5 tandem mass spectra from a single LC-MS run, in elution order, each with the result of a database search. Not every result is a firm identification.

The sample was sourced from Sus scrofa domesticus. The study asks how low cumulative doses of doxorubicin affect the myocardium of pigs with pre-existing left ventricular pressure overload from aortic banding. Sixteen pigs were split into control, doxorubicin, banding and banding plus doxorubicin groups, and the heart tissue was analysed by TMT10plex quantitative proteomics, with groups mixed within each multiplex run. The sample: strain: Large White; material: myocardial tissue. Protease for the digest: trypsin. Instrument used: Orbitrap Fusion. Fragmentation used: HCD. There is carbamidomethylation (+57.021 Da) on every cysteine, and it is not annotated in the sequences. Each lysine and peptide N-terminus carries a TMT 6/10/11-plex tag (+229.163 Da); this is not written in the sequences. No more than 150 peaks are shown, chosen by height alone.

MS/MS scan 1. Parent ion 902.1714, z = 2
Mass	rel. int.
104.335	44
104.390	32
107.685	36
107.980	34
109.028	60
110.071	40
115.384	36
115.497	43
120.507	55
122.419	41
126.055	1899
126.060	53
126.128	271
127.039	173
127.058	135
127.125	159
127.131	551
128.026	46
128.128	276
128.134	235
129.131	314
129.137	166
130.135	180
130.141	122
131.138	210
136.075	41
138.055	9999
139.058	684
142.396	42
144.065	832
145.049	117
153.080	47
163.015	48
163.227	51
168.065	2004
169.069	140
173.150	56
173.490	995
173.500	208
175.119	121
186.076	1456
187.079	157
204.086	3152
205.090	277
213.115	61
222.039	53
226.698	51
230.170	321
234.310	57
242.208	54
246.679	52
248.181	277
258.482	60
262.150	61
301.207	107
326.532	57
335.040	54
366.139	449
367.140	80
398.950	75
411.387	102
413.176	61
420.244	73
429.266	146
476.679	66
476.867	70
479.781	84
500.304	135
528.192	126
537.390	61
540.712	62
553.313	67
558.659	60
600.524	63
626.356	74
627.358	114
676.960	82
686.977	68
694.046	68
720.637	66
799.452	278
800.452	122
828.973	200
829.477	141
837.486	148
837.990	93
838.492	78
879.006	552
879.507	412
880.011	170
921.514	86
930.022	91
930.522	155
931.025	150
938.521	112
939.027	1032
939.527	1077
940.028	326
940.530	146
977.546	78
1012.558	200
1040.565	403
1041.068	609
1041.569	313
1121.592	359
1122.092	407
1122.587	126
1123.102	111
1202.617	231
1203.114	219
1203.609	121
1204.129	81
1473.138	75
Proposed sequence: no reliable match
Neutral mass: 1802.328 Da

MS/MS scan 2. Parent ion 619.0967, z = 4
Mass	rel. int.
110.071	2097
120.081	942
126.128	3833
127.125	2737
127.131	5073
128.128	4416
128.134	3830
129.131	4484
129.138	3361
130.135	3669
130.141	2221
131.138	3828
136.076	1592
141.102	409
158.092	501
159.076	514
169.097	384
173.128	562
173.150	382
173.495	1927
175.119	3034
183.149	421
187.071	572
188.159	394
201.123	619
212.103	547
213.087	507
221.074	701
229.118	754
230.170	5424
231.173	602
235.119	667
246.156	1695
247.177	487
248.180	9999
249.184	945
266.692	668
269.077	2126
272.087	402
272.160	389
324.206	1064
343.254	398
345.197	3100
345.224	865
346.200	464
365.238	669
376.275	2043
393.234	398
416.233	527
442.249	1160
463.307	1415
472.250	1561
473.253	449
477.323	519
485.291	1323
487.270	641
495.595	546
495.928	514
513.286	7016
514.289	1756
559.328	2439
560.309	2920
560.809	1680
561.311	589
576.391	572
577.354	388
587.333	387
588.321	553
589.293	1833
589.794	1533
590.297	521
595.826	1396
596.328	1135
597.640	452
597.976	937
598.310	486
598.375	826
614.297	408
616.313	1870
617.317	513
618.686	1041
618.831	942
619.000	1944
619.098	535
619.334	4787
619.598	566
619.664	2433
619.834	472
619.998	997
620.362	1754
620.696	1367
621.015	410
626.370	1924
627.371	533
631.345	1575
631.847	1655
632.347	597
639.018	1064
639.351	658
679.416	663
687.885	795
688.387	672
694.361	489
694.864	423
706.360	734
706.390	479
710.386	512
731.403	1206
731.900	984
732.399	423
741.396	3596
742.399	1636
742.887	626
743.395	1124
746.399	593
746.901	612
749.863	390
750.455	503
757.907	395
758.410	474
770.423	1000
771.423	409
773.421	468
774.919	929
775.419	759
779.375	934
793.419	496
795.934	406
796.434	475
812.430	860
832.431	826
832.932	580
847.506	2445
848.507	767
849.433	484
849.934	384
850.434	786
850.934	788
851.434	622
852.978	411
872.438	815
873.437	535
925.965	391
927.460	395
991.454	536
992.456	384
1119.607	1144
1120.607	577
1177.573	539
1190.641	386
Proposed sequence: not identified
Neutral mass: 2472.358 Da

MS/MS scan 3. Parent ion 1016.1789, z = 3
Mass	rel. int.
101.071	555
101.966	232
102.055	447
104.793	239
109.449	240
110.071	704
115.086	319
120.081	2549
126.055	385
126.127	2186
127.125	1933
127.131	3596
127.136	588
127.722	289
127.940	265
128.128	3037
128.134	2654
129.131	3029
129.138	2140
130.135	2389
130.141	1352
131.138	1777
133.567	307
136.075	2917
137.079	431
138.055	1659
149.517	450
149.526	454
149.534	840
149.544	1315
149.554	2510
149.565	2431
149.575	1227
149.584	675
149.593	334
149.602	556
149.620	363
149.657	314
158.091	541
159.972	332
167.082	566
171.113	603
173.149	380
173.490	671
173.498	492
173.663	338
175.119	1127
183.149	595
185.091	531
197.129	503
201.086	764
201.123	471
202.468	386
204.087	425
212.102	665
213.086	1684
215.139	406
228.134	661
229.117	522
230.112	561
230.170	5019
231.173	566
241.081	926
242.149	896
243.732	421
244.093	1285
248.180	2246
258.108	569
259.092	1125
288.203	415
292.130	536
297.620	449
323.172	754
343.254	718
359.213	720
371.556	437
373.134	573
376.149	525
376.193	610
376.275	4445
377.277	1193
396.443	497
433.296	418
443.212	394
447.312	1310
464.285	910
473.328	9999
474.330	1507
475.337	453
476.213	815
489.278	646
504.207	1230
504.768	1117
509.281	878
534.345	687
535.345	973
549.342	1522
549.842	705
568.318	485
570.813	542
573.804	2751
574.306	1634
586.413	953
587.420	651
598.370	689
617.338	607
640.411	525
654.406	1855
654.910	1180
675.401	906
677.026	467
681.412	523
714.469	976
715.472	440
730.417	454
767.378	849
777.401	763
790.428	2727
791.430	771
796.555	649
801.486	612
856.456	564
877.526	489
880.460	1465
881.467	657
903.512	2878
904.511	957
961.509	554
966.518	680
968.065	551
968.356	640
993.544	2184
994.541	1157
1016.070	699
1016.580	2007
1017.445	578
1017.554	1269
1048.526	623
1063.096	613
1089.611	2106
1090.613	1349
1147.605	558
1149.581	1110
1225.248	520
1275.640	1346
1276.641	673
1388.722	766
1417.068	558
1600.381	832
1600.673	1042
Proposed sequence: unidentified
Neutral mass: 3045.515 Da

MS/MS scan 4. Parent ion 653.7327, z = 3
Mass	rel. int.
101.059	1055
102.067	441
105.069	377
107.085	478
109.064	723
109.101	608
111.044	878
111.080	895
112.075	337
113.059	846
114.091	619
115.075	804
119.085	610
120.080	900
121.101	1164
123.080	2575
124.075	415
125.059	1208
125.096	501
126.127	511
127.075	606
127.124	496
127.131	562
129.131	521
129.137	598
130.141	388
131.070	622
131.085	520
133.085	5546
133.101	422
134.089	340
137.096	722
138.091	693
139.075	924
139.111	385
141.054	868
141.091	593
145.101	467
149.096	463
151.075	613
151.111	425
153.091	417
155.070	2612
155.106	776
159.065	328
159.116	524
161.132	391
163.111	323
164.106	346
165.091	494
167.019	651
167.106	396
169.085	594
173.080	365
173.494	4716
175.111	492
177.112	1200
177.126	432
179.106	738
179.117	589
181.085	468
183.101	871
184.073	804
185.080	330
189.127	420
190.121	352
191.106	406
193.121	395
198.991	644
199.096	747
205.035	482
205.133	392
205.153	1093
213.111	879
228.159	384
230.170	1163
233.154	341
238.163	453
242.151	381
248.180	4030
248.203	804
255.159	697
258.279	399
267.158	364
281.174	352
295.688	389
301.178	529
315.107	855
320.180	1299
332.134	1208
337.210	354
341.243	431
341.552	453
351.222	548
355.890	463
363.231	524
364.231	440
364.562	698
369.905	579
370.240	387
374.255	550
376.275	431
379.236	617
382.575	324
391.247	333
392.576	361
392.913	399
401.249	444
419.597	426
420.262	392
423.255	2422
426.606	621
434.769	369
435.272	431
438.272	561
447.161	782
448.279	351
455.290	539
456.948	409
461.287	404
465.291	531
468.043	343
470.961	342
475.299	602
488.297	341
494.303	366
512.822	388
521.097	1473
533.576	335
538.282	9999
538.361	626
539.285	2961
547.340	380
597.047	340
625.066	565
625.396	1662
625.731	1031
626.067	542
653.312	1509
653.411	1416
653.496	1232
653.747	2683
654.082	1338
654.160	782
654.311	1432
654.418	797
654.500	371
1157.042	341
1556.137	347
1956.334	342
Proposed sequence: none found
Neutral mass: 1958.176 Da

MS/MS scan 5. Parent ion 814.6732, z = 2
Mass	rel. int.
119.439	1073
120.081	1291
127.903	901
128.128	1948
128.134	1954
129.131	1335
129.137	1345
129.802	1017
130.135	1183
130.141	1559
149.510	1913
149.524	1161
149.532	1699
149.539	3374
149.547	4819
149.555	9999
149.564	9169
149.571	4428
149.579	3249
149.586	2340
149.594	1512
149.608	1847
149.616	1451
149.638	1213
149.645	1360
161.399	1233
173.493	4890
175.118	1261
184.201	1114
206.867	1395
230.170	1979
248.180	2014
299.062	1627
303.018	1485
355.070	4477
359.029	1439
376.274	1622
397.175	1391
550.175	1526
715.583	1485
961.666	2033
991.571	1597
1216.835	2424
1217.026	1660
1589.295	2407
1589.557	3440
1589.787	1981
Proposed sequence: unknown
Neutral mass: 1627.332 Da